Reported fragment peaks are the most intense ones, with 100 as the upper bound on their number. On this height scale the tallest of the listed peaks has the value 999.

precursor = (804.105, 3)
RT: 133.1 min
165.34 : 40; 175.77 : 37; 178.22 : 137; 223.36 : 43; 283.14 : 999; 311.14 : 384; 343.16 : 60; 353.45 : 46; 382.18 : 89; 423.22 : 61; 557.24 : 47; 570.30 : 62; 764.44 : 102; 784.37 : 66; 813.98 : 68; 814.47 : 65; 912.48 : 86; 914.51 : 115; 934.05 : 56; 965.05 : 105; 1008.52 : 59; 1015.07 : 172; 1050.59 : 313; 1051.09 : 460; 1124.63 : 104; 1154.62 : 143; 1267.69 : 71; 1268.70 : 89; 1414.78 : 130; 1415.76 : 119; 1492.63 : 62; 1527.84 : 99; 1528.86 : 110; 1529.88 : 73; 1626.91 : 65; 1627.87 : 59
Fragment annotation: 423.22 (y3) | 570.30 (y4) | 912.48 (y7) | 1154.62 (y9) | 1267.69 (y10) | 1414.78 (y11) | 1527.84 (y12) | 764.44 (y12++) | 1015.07 (y17++) | 1050.59 (y18++) | 311.14 (b2) | 382.18 (b3) | 784.37 (b7) | 1626.91 (b14) | 813.98 (b14++) | 283.14 (a2) | 1051.09 (y18++ M+1) | 1268.70 (y10 M+1)
Top hit: YFATTSIVLFLNKKDVFFEK
Confidence in the match: 99%
Theoretical neutral mass: 2409.2984 Da; Explained intensity: 72%; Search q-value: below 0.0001; Protein: Guanine nucleotide-binding protein G(t) subunit alpha-1 (GNAT1, P11488); Species: Homo sapiens; Order not fixed by the main ion series: Y1-F2, T4-I7, N12-K13, D15-V16, F18-K20

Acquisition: Taxon: Homo sapiens. Protease used: trypsin. Mass spectrometer used: Orbitrap Fusion Lumos.